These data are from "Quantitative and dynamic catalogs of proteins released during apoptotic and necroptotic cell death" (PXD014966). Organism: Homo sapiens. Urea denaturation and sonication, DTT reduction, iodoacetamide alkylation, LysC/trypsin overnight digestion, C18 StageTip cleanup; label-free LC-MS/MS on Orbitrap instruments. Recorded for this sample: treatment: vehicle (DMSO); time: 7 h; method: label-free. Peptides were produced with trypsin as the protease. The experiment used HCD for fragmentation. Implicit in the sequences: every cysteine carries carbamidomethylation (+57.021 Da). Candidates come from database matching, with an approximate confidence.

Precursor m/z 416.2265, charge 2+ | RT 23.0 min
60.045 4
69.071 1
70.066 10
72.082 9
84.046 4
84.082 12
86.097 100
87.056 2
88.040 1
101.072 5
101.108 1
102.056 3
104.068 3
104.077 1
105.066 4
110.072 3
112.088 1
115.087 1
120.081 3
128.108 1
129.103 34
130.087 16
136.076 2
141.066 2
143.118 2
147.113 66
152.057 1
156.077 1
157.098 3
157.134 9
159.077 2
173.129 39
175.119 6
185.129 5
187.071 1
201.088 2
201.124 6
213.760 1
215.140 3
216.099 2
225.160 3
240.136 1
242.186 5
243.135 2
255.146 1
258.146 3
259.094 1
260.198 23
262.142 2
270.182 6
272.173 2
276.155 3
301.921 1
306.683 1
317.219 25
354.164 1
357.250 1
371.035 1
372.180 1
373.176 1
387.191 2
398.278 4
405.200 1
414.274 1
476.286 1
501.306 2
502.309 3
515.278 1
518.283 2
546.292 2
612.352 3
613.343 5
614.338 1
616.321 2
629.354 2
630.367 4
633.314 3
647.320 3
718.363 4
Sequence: LAELEEK
Est. probability: 80%
Runners-up: LEALEEK (15%)
Observed mass: 830.438 Da
Peak annotations, assuming the first: 84.046 -> imm. E-H2O, 84.082 -> imm. K-NH3, 86.097 -> imm. L/I, 101.108 -> imm. K, 102.056 -> imm. E, 129.103 -> y1-H2O, 130.087 -> y1-NH3, 147.113 -> y1, 157.134 -> a2, 185.129 -> b2, 201.088 -> internal AE, 215.140 -> internal EL-CO, 243.135 -> internal EL, 258.146 -> y2-H2O, 259.094 -> internal EE, 276.155 -> y2, 354.164 -> internal ELE-H2O, 372.180 -> internal ELE, 387.191 -> y3-H2O, 405.200 -> y3, 518.283 -> y4, 647.320 -> y5, 718.363 -> y6